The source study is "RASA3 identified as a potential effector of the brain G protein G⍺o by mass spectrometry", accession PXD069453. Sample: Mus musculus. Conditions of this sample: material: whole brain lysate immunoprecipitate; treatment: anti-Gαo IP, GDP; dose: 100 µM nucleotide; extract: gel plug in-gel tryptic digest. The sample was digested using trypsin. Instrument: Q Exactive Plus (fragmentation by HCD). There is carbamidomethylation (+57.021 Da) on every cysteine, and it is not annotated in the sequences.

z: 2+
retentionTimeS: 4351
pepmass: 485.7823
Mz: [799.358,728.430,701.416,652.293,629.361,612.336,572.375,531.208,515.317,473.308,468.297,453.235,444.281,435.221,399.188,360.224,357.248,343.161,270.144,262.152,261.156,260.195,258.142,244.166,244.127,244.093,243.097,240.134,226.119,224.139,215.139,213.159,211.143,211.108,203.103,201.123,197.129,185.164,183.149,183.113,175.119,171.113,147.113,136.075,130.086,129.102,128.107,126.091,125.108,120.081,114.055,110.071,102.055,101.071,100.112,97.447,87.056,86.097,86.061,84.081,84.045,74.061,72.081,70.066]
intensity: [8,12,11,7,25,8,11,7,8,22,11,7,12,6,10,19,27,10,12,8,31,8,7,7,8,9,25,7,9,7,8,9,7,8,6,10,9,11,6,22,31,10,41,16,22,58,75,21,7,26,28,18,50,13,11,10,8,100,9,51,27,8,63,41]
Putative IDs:
1. [Acetyl]-LNEVIVNK (probable)
Calculated monoisotopic mass: 969.5495 Da
Precursor error: +0.6 ppm
Intensity explained: 52%
Cleavages seen: 6 of 7
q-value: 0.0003
Order taken from the database: L1-N2
Interpreted peaks:
m/z 72.081: immonium V
m/z 84.045: immonium E-H2O
m/z 84.081: immonium K-NH3
m/z 86.097: immonium L/I
m/z 87.056: immonium N
m/z 102.055: immonium E
m/z 128.107: a1
m/z 129.102: y1-H2O
m/z 130.086: y1-NH3
m/z 147.113: y1
m/z 244.127: y2-NH3
m/z 261.156: y2
m/z 270.144: b2
m/z 343.161: int NEV
m/z 360.224: y3
m/z 399.188: b3
m/z 473.308: y4
m/z 572.375: y5
m/z 701.416: y6